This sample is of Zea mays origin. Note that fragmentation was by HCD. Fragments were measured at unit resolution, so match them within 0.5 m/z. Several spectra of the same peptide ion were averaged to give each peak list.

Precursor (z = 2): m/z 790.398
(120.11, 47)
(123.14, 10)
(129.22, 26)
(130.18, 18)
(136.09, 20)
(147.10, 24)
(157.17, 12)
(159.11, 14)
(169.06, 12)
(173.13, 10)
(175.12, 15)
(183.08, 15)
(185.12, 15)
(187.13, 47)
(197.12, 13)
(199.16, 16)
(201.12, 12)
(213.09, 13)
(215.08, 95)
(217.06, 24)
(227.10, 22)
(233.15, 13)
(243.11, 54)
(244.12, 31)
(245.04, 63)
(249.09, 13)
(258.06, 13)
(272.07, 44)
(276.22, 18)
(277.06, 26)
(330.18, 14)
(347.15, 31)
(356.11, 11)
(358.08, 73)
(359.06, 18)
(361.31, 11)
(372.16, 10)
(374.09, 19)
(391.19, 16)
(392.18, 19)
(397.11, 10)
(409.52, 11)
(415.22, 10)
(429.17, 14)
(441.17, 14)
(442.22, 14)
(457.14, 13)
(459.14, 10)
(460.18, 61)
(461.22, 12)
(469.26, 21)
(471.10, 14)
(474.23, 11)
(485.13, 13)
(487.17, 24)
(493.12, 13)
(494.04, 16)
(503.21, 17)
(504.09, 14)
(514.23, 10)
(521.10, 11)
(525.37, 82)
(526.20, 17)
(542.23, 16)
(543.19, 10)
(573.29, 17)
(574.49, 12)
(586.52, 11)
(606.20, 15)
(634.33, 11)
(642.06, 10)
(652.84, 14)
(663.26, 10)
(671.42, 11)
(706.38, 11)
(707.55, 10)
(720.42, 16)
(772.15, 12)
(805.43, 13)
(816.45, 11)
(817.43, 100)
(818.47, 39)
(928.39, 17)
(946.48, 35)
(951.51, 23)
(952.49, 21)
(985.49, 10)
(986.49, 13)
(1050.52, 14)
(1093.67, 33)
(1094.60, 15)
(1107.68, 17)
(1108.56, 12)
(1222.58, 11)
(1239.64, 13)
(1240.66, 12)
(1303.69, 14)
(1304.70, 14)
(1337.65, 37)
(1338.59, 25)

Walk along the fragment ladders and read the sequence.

Precursor m/z 790.398, charge 2+, neutral mass 1578.781 Da.

y ladder, starting at 19.018 for water plus a proton, read from the C-terminus:
y1 147.10: +128.08 = K/Q
y2 276.22: +129.12 = E
y3 347.15: +70.93 = A
y4 460.18: +113.03 = L/I
y5 573.29: +113.11 = L/I
y6 720.42: +147.13 = F
y7 817.43: +97.01 = P
y8 946.48: +129.05 = E
y9 1093.67: +147.19 = F
y10 1222.58: +128.91 = E
y11 1337.65: +115.07 = D
Spacing between the final y ion and MH+: 242.14 = maybe E + L/I, or K/Q + N; order not shown

b ions in order from the N-terminus, measured from a proton (1.007):
b2 243.11: +242.10 = maybe E + L/I, or K/Q + N; order not shown
b3 358.08: +114.97 = D
b4 487.17: +129.09 = E
b5 634.33: +147.16 = F

So far the sequence reads <242.10>DEFEPFLLAE(K/Q), with masses in place of the unread parts. Read L as L or I.

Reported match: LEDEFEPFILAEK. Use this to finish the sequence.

LE accounts for the 242.10 gap (calc. 242.127).
Total: 1578.782 Da calculated, 1578.781 Da from the precursor.

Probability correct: 99%
Marked peaks: 147.10: y1+ | 276.22: y2+ | 347.15: y3+ | 460.18: y4+ | 573.29: y5+ | 720.42: y6+ | 817.43: y7+ | 946.48: y8+ | 1093.67: y9+ | 1222.58: y10+ | 1337.65: y11+ | 243.11: b2+ | 358.08: b3+ | 487.17: b4+ | 634.33: b5+ | 215.08: a2+ | 459.14: a4+ | 606.20: a5+ | 330.18: a3+ or y3-NH3+ | 120.11: imm F | 359.06: b3+ isotope | 461.22: y4+ isotope | 818.47: y7+ isotope | 1094.60: y9+ isotope | 1338.59: y11+ isotope